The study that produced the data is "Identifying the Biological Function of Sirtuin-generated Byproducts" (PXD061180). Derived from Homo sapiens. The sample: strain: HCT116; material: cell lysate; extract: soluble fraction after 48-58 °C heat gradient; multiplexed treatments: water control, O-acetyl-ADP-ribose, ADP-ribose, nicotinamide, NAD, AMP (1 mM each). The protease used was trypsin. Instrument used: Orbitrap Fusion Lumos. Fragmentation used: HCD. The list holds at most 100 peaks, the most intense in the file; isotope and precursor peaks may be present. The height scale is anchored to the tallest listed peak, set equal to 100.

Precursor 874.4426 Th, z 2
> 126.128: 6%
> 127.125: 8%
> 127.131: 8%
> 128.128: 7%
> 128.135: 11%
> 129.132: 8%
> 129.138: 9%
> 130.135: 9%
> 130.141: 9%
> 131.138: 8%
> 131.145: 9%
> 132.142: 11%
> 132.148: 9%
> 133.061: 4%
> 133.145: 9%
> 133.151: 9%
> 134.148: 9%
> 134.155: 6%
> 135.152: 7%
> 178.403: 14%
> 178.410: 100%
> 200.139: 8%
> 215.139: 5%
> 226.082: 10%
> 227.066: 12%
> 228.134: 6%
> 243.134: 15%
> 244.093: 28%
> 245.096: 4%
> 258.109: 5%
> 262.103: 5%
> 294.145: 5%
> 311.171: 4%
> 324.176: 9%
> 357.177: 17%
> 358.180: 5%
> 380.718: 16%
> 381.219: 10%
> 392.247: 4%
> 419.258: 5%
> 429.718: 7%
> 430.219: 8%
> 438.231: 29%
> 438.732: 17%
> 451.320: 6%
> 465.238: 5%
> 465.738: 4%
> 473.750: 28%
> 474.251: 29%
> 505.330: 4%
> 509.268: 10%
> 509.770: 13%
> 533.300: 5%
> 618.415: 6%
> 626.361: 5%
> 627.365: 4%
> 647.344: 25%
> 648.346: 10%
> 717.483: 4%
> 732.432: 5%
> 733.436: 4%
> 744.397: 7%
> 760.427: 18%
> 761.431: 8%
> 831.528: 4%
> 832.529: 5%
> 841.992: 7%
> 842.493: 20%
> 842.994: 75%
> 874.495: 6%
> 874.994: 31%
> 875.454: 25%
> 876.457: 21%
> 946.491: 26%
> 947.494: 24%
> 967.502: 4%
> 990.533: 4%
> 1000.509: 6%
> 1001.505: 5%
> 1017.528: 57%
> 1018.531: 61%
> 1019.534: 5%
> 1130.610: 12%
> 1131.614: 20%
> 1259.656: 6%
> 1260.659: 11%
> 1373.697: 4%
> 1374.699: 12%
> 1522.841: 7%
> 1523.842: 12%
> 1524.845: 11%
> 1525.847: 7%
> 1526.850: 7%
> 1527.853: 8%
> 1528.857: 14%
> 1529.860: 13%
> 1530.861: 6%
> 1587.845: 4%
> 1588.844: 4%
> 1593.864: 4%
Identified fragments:
ion	m/z
y2	262.103
b1	419.258
b2	533.300
b3	647.344
b4	760.427
b6	946.491
b7	1017.528
b8	1130.610
b9	1259.656
b10	1373.697
y2-H2O	244.093
y3-H2O	357.177
b7-NH3	1000.509
a4	732.432
int(DAA)	258.109
reporter ion	126.128
reporter ion	127.125
reporter ion	127.131
reporter ion	128.128
reporter ion	128.135
reporter ion	129.132
reporter ion	129.138
reporter ion	130.135
reporter ion	130.141
reporter ion	131.138
reporter ion	131.145
reporter ion	132.142
reporter ion	132.148
reporter ion	133.145
reporter ion	133.151
reporter ion	134.148
reporter ion	134.155
reporter ion	135.152
y2-H2O 13C	245.096
y3-H2O 13C	358.180
b3 13C	648.346
a4 13C	733.436
b4 13C	761.431
b6 13C	947.494
b7-NH3 13C	1001.505
b7 13C	1018.531
b7 13C2	1019.534
Candidate: (+304.21)-NNNIDAAIENIEN
Probability: 99%
Formula: C66[13C]7H119N19[15N]2O28
Precursor error: -0.1 ppm
Bonds covered: 10 of 12
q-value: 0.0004
Source protein: Leucine-rich PPR motif-containing protein, mitochondrial (LRPPRC, P42704)
Position in protein: 1190-1202
Species: Homo sapiens
Order taken from the database: D5-A6, E12-N13